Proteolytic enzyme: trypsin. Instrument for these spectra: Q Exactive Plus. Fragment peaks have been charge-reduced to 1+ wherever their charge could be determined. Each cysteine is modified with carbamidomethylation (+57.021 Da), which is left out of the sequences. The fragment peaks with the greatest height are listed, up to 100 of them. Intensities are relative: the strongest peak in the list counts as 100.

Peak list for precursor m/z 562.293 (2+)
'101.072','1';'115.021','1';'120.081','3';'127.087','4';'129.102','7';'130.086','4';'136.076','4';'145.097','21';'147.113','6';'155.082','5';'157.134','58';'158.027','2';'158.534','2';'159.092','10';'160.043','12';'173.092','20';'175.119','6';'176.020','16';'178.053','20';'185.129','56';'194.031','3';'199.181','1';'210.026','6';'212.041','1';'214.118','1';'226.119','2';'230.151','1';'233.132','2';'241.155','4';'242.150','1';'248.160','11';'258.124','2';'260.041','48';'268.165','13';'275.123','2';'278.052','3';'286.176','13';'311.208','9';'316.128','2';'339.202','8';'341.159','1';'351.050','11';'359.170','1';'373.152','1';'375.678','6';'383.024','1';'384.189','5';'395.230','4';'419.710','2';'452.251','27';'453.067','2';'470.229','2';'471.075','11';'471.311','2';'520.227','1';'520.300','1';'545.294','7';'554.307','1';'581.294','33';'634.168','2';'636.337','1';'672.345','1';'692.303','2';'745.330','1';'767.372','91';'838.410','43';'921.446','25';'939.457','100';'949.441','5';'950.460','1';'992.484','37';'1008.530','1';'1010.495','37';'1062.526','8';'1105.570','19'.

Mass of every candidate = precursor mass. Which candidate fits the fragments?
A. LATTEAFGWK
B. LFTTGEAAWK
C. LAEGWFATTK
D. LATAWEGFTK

LATAWEGFTK (D). Matching b and y ions: 8 for A, 2 for B, 6 for C and 14 for D.

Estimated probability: 99%
Fragment assignments: Imm-F = 120.081 | y1-H2O = 129.102 | y1-NH3 = 130.086 | int(AT-CO) = 145.097 | y1 = 147.113 | int(AT-H2O) = 155.082 | a2 = 157.134 | Imm-W = 159.092 | int(AT) = 173.092 | b2 = 185.129 | y2-H2O = 230.151 | y2 = 248.160 | int(AW) = 258.124 | b3-H2O = 268.165 | b3 = 286.176 | int(WE) = 316.128 | b4-H2O = 339.202 | int(TAW-H2O) = 341.159 | int(TAW) = 359.170 | int(WEG) = 373.152 | y6-NH3 2+ = 375.678 | y6 2+ = 384.189 | y3 = 395.230 | y7 2+ = 419.710 | y4 = 452.251 | y8 2+ = 470.229 | y5 = 581.294 | y6 = 767.372 | y7 = 838.410 | y8-H2O = 921.446 | y8 = 939.457 | y9-H2O = 992.484 | y9 = 1010.495